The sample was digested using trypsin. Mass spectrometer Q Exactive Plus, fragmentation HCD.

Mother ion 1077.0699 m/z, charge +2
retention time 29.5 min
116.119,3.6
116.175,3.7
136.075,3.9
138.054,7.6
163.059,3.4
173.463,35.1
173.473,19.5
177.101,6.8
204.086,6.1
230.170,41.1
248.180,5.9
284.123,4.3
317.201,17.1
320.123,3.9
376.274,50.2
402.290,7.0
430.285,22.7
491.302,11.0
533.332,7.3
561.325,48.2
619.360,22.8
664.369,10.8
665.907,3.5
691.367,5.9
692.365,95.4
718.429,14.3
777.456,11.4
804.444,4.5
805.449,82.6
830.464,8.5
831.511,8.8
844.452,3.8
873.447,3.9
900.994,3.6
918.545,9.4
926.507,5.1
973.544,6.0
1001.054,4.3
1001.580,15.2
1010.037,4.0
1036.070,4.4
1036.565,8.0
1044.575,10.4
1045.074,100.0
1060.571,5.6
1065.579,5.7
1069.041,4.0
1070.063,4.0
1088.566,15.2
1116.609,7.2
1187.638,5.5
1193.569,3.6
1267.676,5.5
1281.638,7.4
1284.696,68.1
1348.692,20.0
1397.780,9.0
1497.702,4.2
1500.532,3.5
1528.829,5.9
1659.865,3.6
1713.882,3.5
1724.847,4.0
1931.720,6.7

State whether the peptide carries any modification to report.
Yes. Modification list: a TMT 6/10/11-plex tag on the N-terminus, oxidation on M9 and a TMT 6/10/11-plex tag on K15.

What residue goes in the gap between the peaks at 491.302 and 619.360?
The interval measures 128.058 and matches glutamine (Q), residue mass 128.059.

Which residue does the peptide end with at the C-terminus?
That is lysine (K).

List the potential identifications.
[+229.1629]-SLMMLPADM[+15.9949]SLVQDK[+229.1629]
ID confidence: 0.99

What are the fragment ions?
376.274 y(1); 491.302 y(2); 619.360 y(3); 718.429 y(4); 831.511 y(5); 918.545 y(6); 1065.579 y(7); 1348.692 y(10); 317.201 b(1); 430.285 b(2); 561.325 b(3); 692.365 b(4); 805.449 b(5); 973.544 b(7); 1088.566 b(8); 1001.580 y(7)-CH4SO; 1116.609 y(8)-CH4SO; 1187.638 y(9)-CH4SO; 1284.696 y(10)-CH4SO; 1397.780 y(11)-CH4SO; 1528.829 y(12)-CH4SO; 1659.865 y(13)-CH4SO; 1713.882 b(14)-CH4SO; 402.290 a(2); 533.332 a(3); 664.369 a(4); 777.456 a(5); 1060.571 a(8); 1045.074 prec-CH4SO(2+); 284.123 int. PAD; 230.170 intact tag

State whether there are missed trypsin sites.
Missed cleavages: none.